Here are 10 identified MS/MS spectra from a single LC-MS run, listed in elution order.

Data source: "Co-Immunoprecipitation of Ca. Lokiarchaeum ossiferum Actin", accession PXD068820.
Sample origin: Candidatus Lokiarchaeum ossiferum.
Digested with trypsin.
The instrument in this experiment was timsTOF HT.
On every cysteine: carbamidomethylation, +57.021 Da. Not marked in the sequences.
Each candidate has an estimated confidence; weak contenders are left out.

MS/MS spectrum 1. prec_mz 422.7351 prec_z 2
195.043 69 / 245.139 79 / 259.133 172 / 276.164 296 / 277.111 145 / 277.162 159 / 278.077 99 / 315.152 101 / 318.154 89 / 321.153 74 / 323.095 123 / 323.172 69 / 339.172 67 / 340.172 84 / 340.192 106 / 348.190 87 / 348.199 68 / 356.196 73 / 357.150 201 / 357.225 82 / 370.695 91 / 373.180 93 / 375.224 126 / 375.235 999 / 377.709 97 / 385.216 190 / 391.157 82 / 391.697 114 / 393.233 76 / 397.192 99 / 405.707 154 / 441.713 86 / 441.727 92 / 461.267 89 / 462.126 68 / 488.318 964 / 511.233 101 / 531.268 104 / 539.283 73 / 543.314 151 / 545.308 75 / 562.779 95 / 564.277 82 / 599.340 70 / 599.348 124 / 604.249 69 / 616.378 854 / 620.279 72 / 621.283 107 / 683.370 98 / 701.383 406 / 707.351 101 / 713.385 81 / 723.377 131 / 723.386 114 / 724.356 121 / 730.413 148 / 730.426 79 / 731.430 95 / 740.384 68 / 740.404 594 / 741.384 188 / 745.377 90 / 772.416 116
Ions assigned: 375.235: y3, 488.318: y4, 616.378: y5, 276.164: y2, 357.150: b3, 599.348: y5-NH3, 357.225: y3-H2O, 713.385: y6-NH3, 730.426: y6
Plausible peptides:
  NNQLVTR [confident]
Theoretical neutral mass: 843.4563 Da
Precursor mass error: -0.7 ppm
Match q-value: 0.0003
Order not shown by the fragments: T6-R7

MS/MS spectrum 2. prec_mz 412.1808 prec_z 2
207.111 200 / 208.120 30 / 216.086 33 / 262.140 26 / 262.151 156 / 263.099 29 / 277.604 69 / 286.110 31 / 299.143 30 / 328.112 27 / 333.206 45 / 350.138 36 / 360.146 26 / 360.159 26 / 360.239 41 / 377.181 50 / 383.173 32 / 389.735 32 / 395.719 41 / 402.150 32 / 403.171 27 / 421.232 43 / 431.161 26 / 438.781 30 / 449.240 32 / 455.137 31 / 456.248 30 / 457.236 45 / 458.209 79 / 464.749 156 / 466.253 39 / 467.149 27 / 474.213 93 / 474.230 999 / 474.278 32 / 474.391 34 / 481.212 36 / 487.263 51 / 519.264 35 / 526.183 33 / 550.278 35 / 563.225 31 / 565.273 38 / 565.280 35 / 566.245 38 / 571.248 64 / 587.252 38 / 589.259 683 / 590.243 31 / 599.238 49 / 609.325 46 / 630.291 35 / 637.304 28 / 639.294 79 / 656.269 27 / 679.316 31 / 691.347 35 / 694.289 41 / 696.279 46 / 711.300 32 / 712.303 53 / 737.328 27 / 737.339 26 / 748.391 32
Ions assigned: 474.230: y4, 589.259: y5, 207.111: a2, 262.151: y2, 571.248: y5-H2O, 377.181: y3, 350.138: b3, 403.171: precursor-H2O²⁺, 360.146: y3-NH3, 360.159: y6-NH3²⁺
Plausible peptides:
  SFDPDSR [probable]
Theoretical neutral mass: 822.3508 Da
Precursor mass error: -4.5 ppm
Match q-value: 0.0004
Protein: ADP-L-glycero-D-manno-heptose-6-epimerase (NEF87_004327, A0ABY6HYU7)
Position in protein: 266-272
Order not shown by the fragments: S1-F2, S6-R7

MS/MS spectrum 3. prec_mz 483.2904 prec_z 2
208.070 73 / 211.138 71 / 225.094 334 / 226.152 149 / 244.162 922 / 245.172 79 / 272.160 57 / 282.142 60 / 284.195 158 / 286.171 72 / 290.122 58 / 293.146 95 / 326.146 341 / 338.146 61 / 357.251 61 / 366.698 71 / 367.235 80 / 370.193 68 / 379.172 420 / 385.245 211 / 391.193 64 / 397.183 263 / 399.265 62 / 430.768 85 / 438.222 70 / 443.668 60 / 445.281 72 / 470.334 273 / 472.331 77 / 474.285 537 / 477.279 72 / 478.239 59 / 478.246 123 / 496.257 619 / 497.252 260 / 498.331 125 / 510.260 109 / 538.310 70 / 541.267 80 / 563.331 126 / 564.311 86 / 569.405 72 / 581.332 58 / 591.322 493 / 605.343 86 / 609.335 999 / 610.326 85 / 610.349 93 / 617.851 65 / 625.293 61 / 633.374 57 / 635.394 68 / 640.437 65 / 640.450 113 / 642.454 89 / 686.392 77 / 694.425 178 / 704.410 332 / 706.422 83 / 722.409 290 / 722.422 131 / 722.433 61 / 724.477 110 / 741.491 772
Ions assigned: 609.335: b6, 244.162: y2, 741.491: y7, 496.257: b5, 474.285: precursor-H2O²⁺, 591.322: b6-H2O, 379.172: b4-H2O, 326.146: b3, 225.094: b2, 704.410: b7-H2O, 470.334: y4, 397.183: b4, 385.245: TAVL internal, 694.425: a7, 284.195: AVL internal, 722.422: b7, 430.768: y8-H2O²⁺, 569.405: y5, 640.437: y6, 357.251: y3, 478.239: b5-H2O, 272.160: TAV internal
Plausible peptides:
  SHTAVLLPK [confident]
Theoretical neutral mass: 964.5706 Da
Precursor mass error: -4.5 ppm
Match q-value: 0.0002
Protein: Phosphoenolpyruvate carboxykinase [GTP] (pckG, A0ABY6HWC6)
Position in protein: 94-102
Order not shown by the fragments: S1-H2, P8-K9

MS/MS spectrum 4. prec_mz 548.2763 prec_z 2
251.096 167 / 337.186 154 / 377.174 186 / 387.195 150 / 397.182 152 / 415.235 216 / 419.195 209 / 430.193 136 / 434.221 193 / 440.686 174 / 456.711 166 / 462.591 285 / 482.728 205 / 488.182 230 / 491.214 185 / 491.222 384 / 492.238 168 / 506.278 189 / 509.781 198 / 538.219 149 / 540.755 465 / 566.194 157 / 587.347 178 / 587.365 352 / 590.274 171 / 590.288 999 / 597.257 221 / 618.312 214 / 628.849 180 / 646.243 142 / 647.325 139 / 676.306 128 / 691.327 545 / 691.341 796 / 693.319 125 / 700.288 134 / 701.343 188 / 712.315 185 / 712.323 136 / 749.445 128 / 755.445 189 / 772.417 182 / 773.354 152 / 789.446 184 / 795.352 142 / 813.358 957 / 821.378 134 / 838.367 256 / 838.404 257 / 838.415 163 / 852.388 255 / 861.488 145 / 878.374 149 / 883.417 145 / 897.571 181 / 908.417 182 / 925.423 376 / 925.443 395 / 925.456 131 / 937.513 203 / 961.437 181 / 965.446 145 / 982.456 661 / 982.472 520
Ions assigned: 590.288: y5, 691.341: y6, 982.456: y9, 925.443: y8, 491.222: y4, 838.404: y7, 482.728: y9-H2O²⁺, 377.174: y3, 908.417: y8-NH3, 387.195: b4-H2O, 965.446: y9-NH3, 430.193: TVND internal, 821.378: y7-NH3
Plausible peptides:
  LGSFTVNDSR [confident]
Theoretical neutral mass: 1094.5356 Da
Precursor mass error: +2.2 ppm
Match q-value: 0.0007
Protein: Transcription regulator TrmB N-terminal domain-containing protein (NEF87_004001, A0ABY6HYR5)
Position in protein: 15-24
Order not shown by the fragments: D8-R10

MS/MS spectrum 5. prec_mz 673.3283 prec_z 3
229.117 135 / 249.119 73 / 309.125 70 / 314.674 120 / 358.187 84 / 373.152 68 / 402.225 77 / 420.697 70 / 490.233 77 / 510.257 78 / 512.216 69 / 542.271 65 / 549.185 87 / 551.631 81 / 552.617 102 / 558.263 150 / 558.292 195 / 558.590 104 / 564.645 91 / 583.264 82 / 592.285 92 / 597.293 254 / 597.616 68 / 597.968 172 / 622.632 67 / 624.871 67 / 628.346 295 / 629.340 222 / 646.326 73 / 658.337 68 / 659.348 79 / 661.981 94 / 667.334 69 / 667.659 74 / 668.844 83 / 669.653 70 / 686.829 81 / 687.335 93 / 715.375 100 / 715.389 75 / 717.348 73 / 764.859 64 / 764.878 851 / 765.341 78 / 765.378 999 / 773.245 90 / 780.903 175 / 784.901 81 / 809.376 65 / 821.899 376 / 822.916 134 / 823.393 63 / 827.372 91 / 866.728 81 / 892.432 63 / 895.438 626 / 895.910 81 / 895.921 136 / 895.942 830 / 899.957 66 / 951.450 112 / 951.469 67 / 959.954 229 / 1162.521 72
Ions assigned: 765.378: y14²⁺ iso1, 764.878: y14²⁺, 895.942: y16²⁺ iso1, 895.438: y16²⁺, 821.899: y15²⁺, 628.346: y6, 597.293: y16³⁺, 959.954: y17²⁺, 229.117: b2, 314.674: y6²⁺, 951.450: y17-NH3²⁺, 715.375: y7, 687.335: b12-H2O²⁺ iso1, 358.187: y7²⁺, 686.829: b12-H2O²⁺, 490.233: b4, 667.659: precursor-NH3³⁺, 420.697: b7-NH3²⁺, 667.334: precursor-H2O³⁺
Plausible peptides:
  VEFNPNRPDFSSPEGVAR [probable]
Theoretical neutral mass: 2016.9654 Da
Precursor mass error: -1.1 ppm
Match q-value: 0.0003
Protein: phenylalanine--tRNA ligase (NEF87_002479, A0ABY6HRR2)
Position in protein: 47-64
Order not shown by the fragments: P5-S11, P13-R18

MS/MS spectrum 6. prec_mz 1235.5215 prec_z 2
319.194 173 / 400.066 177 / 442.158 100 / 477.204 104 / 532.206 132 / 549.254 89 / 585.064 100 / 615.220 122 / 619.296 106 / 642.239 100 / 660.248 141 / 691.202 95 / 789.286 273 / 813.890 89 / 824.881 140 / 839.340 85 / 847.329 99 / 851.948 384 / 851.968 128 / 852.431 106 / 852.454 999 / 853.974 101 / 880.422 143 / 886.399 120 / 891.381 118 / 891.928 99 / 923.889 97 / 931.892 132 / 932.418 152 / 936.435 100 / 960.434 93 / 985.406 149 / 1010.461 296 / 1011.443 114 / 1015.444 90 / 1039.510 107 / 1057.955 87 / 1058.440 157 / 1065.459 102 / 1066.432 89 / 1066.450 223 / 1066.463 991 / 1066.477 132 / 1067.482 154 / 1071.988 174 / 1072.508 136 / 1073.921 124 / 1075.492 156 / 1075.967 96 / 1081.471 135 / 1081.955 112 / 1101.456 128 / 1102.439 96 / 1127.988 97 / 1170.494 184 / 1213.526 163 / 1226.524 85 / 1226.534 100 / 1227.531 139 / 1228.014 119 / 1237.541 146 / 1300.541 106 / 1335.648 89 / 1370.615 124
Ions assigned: 1010.461: y8, 789.286: b7, 1170.494: y9, 1213.526: b11, 985.406: b9, 660.248: b6, 1370.615: y11, 619.296: y5, 1300.541: b12, 442.158: b4-H2O, 642.239: b6-H2O, 1226.524: precursor-H2O²⁺
Plausible peptides:
  SENEAEEPVDLSCPMYNQTEK [probable]
Theoretical neutral mass: 2469.0312 Da
Precursor mass error: -1.1 ppm
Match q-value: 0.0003
Protein: YkgJ family cysteine cluster protein (NEF87_002833, A0ABY6HT71)
Position in protein: 79-99
Order not shown by the fragments: S1-E6, P8-V9, P14-Y16, N17-K21

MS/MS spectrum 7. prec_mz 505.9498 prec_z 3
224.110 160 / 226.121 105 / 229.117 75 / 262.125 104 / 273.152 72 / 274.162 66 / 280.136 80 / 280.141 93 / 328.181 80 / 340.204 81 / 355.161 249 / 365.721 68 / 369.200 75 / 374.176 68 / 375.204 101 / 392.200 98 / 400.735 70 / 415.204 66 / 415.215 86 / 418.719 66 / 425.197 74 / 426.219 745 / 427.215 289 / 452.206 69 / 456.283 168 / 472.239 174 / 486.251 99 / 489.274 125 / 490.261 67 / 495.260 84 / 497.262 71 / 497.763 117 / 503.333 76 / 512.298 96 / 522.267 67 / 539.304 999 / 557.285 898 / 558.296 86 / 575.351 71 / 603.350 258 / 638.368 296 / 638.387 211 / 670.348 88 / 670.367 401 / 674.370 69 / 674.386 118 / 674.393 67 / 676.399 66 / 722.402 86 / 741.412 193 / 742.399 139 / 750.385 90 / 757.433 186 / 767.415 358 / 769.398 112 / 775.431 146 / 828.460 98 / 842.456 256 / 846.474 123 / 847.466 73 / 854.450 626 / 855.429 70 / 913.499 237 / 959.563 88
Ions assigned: 557.285: y5, 670.367: y6, 603.350: b5, 842.456: y8, 913.499: y9, 741.412: y7, 757.433: b7-H2O, 456.283: b4, 775.431: b7, 846.474: b8, 674.386: b6, 486.251: y4, 828.460: b8-H2O, 280.141: AAH internal, 959.563: b9, 415.215: y3, 522.267: y10-NH3²⁺
Plausible peptides:
  KIDVFATAIAAHMK [confident]
Theoretical neutral mass: 1514.8279 Da
Precursor mass error: -0.2 ppm
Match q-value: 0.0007
Protein: Coenzyme A disulfide reductase (NEF87_000370, A0ABY6HKP4)
Position in protein: 406-419
Order not shown by the fragments: K1-V4, H12-K14

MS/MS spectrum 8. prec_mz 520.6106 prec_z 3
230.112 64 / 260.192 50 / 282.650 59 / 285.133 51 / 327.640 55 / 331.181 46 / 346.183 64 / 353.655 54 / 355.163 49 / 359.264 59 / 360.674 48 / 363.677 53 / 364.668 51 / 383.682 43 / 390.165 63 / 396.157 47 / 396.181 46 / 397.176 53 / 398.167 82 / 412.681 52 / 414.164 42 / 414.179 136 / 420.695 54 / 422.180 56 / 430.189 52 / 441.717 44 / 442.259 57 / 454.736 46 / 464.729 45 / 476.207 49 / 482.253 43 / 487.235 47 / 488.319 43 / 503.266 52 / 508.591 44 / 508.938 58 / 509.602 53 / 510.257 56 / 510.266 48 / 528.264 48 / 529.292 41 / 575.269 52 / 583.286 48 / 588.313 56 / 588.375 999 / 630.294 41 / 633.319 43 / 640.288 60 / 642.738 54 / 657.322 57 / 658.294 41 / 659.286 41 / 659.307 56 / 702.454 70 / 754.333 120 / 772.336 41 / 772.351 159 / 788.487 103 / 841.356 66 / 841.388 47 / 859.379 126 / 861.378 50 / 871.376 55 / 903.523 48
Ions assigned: 588.375: y5, 772.351: b6, 414.179: b3, 859.379: b7, 754.333: b6-H2O, 788.487: y7, 841.356: b7-H2O, 230.112: TQ internal, 640.288: b5-H2O, 359.264: y3, 430.189: b7²⁺, 285.133: FH internal, 260.192: y2, 658.294: b5
Plausible peptides:
  EFHIMNSLTQVIK [confident]
Theoretical neutral mass: 1558.8177 Da
Precursor mass error: -5.0 ppm
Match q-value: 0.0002
Protein: Tetratricopeptide repeat protein (NEF87_004034, A0ABY6HYW2)
Position in protein: 2098-2110
Order not shown by the fragments: E1-H3, I4-M5, T9-Q10, I12-K13

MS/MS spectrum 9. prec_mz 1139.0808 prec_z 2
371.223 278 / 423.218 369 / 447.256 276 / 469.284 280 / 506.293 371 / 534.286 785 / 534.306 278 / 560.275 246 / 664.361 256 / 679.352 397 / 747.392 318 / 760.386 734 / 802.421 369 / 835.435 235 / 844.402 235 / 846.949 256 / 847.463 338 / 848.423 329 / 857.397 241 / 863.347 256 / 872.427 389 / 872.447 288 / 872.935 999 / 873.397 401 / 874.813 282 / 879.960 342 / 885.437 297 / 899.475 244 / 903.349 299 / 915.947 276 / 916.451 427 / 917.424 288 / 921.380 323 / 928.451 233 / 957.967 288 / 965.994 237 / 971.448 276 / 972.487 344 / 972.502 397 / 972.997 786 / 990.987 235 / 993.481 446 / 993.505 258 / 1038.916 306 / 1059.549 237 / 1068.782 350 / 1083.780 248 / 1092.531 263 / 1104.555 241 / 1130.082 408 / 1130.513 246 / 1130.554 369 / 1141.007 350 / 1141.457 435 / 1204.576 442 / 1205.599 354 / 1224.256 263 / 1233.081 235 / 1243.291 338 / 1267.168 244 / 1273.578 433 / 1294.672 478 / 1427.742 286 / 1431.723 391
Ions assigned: 534.286: b5, 760.386: b7, 916.451: y16²⁺ iso1, 872.427: y15²⁺, 506.293: a5, 1130.554: precursor-NH3²⁺, 1205.599: y10, 972.487: y17²⁺, 1427.742: b13, 447.256: b4, 915.947: y16²⁺, 1092.531: y9
Plausible peptides:
  AVYLSPESPQIEIGDNEFLR [probable]
Theoretical neutral mass: 2276.1325 Da
Precursor mass error: +6.4 ppm
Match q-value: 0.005
Protein: Uncharacterized protein (NEF87_001843, A0ABY6HQE2)
Position in protein: 19-38
Order not shown by the fragments: A1-Y3, P6-E7, S8-Q10, E12-I13, G14-R20

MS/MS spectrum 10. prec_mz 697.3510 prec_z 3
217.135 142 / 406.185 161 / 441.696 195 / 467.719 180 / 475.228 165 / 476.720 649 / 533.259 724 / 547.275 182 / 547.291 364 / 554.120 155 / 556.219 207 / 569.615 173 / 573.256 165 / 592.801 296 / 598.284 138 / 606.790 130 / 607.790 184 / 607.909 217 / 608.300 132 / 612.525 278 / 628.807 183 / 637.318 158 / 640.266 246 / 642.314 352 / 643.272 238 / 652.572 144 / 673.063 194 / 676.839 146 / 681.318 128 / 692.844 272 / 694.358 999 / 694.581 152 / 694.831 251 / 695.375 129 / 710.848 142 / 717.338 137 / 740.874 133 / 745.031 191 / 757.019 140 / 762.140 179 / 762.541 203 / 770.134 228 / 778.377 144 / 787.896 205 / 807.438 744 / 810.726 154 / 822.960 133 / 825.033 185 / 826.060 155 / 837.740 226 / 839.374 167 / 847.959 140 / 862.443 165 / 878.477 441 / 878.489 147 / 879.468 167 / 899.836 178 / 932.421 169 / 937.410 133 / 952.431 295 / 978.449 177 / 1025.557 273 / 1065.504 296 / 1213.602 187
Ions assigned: 694.358: y6, 807.438: y7, 533.259: b10²⁺, 476.720: b9²⁺, 878.477: y8, 547.291: y5, 642.314: b12²⁺, 1065.504: b10, 952.431: b9, 1025.557: y9, 467.719: b9-H2O²⁺, 598.284: b11-NH3²⁺, 822.960: y15²⁺, 606.790: b11²⁺
Plausible peptides:
  MQEGHVQAALFAIFPAMTK [probable]
Theoretical neutral mass: 2089.0489 Da
Precursor mass error: -8.5 ppm
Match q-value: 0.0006
Protein: Membrane dipeptidase (NEF87_000274, A0ABY6HKE1)
Position in protein: 38-56
Order not shown by the fragments: M1-G4, H5-A9, P15-K19